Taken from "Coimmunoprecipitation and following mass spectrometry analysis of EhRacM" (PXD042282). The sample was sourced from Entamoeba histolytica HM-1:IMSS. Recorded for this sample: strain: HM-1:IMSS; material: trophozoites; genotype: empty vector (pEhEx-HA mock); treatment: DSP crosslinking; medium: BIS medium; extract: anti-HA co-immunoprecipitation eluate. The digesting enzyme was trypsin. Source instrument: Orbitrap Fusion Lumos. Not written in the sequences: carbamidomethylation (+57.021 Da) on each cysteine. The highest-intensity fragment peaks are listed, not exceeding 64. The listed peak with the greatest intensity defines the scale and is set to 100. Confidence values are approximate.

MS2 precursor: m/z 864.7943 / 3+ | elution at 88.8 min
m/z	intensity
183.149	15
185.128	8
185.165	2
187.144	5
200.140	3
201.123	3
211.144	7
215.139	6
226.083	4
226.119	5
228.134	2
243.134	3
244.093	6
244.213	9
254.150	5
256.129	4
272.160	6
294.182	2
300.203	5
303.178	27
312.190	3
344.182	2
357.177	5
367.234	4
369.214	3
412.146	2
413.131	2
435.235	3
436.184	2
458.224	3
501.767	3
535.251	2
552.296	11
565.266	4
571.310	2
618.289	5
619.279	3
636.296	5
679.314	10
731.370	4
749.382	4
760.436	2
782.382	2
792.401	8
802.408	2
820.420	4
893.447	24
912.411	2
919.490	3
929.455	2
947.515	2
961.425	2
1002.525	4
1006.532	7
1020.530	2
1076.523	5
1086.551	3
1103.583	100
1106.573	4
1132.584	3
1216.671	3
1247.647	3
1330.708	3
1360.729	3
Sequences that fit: {"AISISNYAVTLENIPITLNFDQR": 0.99}
Modifications: none; Precursor mass error: +0.6 ppm; Intensity explained: 78%; Bonds covered: 14 of 22; Protein match: Antigenic protein P1 (EHI_015380, P20302); Protein positions: 325-347; Measured neutral mass: 2591.361 Da
Peaks accounted for: int IP-CO = 183.149 | b2 = 185.128 | int TL-CO = 187.144 | int NI-CO = 200.140 | int IS = 201.123 | int IP = 211.144 | int TL = 215.139 | int EN-H2O = 226.083 | int NI = 228.134 | int LE = 243.134 | int EN = 244.093 | b3-H2O = 254.150 | b3 = 272.160 | int PIT-H2O = 294.182 | y2 = 303.178 | int PIT = 312.190 | int TLE = 344.182 | int LEN = 357.177 | b4-H2O = 367.234 | int SNYA = 436.184 | int TLEN = 458.224 | y9++ = 552.296 | y5 = 679.314 | b7-H2O = 731.370 | b7 = 749.382 | y6 = 792.401 | b8-H2O = 802.408 | b8 = 820.420 | y7 = 893.447 | b9 = 919.490 | b10-H2O = 1002.525 | y8 = 1006.532 | b10 = 1020.530 | y9-NH3 = 1086.551 | y9 = 1103.583 | y10 = 1216.671 | y11 = 1330.708